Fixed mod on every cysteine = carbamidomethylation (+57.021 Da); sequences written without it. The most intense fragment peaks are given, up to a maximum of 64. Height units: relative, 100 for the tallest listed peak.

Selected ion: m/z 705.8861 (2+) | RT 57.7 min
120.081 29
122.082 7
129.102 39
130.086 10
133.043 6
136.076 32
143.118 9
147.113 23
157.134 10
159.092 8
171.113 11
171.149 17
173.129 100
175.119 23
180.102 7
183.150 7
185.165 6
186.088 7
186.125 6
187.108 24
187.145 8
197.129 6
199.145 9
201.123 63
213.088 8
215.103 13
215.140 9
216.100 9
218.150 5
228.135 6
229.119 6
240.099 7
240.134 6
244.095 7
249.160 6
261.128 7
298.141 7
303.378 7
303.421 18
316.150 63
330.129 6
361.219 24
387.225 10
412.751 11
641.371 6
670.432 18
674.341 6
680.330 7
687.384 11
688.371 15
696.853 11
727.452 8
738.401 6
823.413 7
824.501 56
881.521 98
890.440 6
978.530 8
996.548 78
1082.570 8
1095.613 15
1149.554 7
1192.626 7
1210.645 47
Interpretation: TVDVDGPGPLVSVR
Chance of being right: 99%
Close rivals: none
Formula: C61H103N17O21 | Theoretical neutral mass: 1409.7514 Da | Intensity explained: 59% | Backbone bonds with an ion: 9 of 13 | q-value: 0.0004 | Neutral mass: 1409.758 Da | Peptide ends: one end was not made by the enzyme | Residues whose order the peaks leave open: T1-V2, P9-V11, S12-V13
Labelled peaks:
173.129 a2
175.119 y1
187.108 internal VS
201.123 b2
215.103 internal VD
298.141 b3-H2O
316.150 b3
330.129 internal DVD
361.219 y3
412.751 y8 2+
670.432 y6
727.452 y7
824.501 y8
881.521 y9
978.530 y10-H2O
996.548 y10
1095.613 y11
1192.626 y12-H2O
1210.645 y12

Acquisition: Enzymatic digestion was performed using trypsin. Fragmentation type: HCD.